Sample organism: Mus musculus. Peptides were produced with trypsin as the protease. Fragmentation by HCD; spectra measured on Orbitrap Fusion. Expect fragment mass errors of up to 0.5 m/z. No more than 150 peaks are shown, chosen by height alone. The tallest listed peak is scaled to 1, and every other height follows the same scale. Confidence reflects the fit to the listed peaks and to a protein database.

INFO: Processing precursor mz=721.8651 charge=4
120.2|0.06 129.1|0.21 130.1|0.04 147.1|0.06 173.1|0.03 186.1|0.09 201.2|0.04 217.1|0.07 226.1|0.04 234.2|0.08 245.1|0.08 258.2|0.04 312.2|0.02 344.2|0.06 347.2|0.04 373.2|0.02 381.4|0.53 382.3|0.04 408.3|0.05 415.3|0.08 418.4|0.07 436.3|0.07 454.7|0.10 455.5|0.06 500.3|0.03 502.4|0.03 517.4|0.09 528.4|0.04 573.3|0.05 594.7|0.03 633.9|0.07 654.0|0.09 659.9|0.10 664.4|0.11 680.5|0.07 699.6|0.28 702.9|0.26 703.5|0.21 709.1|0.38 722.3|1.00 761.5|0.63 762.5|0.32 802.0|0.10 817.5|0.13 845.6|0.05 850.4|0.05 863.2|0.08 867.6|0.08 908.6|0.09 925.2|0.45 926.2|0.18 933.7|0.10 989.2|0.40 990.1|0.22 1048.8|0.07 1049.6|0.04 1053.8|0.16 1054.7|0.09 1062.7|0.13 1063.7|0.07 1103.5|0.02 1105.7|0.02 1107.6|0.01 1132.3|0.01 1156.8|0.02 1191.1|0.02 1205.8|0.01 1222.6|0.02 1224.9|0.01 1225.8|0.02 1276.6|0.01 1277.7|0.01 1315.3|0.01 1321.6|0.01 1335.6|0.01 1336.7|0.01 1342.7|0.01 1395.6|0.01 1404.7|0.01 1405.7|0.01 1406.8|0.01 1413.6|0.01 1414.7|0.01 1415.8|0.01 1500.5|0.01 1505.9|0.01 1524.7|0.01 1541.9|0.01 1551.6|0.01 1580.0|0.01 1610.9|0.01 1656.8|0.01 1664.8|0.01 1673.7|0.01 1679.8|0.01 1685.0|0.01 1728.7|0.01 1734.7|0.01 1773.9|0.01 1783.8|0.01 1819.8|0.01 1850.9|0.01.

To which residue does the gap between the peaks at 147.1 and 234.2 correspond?
With a residue mass of 87.0, serine (S) matches the gap of 87.1.

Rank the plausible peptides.
GQLHHNTGEETRLEMDKFPFVALSK [0.99]

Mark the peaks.
761.5 y7, 381.4 y7(2+), 925.2 b16(2+), 989.2 b17(2+), 709.1 b18(3+), 762.5 y7 iso1, 699.6 y18(3+), 129.1 y1-H2O, 1062.7 b18(2+), 664.4 y6, 802.0 b14(2+), 659.9 b17(3+), 654.0 b17-H2O(3+) or b17-NH3(3+), 517.4 y5, 186.1 b2, 908.6 y8, 863.2 y22(3+), 867.6 b15(2+), 234.2 y2, 217.1 y2-NH3, 436.3 b4, 418.4 y4, 120.2 F immonium, 147.1 y1, 344.2 b6(2+), 845.6 b8, 573.3 b5, 408.3 a4, 347.2 y3, 500.3 y5-NH3, 594.7 y15(3+), 1103.5 b10, 1156.8 y20(2+)

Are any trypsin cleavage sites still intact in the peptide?
2, after R12 and K17.

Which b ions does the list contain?
b2, b4, b5, b6, b8, b10, b14, b15, b16, b17 and b18.